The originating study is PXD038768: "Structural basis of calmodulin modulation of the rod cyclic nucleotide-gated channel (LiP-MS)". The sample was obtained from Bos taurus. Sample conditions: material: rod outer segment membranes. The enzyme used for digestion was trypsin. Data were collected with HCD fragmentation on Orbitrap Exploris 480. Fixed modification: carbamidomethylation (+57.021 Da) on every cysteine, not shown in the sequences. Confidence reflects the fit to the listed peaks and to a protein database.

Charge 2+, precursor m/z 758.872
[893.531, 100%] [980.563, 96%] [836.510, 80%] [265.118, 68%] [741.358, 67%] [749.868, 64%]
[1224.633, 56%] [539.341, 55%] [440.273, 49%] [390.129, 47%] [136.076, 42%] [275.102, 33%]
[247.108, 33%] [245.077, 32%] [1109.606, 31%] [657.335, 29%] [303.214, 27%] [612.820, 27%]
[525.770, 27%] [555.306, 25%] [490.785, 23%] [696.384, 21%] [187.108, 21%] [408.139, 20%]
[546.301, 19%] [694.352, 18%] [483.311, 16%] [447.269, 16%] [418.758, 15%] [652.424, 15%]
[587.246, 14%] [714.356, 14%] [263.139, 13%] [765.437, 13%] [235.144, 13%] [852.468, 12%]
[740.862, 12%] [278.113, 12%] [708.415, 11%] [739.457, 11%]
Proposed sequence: EYDESGPSIVHRK, probability 99%
Share of listed intensity explained: 75%
Cleavages seen: 11 of 12
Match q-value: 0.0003
Measured neutral mass: 1515.729 Da
Stretches of unproven order: R12-K13
Ions assigned:
136.076 → immonium Y
245.077 → internal-DE
265.118 → a2
275.102 → b2-18
303.214 → y2
390.129 → b3-18
408.139 → b3
418.758 → y7^2
440.273 → y3
447.269 → y8^2
490.785 → y9^2
539.341 → y4
546.301 → y10-18^2
555.306 → y10^2
612.820 → y11^2
652.424 → y5
694.352 → y12^2
739.457 → y6
749.868 → p-18^2
836.510 → y7
893.531 → y8
980.563 → y9
1109.606 → y10
1224.633 → y11